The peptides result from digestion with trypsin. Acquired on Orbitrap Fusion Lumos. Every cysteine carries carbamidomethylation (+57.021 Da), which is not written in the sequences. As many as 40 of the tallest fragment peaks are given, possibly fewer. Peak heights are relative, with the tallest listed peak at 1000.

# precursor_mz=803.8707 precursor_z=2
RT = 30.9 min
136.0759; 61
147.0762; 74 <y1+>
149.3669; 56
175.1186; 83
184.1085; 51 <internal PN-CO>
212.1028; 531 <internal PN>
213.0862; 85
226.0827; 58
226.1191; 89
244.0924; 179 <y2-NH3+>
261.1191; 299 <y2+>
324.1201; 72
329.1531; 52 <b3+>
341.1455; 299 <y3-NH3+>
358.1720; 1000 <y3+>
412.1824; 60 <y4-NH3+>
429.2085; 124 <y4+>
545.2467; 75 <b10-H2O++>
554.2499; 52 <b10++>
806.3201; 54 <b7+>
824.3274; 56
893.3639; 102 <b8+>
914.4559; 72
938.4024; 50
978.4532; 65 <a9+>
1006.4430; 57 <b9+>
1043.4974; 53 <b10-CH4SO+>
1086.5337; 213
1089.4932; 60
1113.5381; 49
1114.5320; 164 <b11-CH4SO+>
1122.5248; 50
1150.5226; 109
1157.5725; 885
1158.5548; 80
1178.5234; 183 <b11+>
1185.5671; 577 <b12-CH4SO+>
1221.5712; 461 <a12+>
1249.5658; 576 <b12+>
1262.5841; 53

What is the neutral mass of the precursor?
1605.727 Da, obtained as 2 × (m/z − 1.00728).

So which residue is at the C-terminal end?
The residue is glutamine (Q).

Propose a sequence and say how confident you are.
RGDLM(+15.99)GCSITAAPNQ
Probability: 99%

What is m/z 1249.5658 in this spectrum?
m/z 1249.5658 = b12+; the first 12 residues (RGDLMGCSITAA), charge 1+.

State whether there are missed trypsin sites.
missed=1; after R1.

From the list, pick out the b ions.
b3, b7, b8, b9, b10, b11 and b12.